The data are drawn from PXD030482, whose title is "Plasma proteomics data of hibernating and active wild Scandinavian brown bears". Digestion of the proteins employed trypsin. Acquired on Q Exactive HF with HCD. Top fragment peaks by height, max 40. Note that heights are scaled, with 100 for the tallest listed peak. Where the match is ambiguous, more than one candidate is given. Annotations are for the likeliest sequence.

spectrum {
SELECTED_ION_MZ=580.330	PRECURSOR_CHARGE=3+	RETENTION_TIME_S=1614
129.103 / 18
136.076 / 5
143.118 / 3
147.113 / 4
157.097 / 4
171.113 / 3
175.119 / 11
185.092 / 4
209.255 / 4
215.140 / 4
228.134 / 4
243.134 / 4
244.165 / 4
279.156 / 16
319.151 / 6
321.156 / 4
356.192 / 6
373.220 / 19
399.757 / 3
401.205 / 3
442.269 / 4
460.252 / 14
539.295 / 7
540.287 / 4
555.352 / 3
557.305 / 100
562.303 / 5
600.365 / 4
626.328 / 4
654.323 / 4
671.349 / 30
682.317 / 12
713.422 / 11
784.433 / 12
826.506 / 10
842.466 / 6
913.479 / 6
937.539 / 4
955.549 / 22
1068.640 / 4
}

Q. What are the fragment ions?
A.
557.305 → y5+
671.349 → y6+
955.549 → b9+
373.220 → y3+
279.156 → y5++
460.252 → y4+
784.433 → y7+
175.119 → y1+
713.422 → b7+
826.506 → b8+
539.295 → y5-H2O+
356.192 → y3-NH3+
913.479 → y8+
243.134 → int. LE
215.140 → int. LT
228.134 → int. LN
654.323 → y6-NH3+
185.092 → int. PS
442.269 → b4+
157.097 → int. PS-CO
1068.640 → b10+
937.539 → b9-H2O+
555.352 → b5+
171.113 → int. GL
401.205 → int. TGLE
143.118 → int. GL-CO

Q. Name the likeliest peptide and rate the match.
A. IKEALTGLELNPSPTR [95%]

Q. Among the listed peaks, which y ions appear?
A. y1, y3, y4, y5, y6, y7 and y8.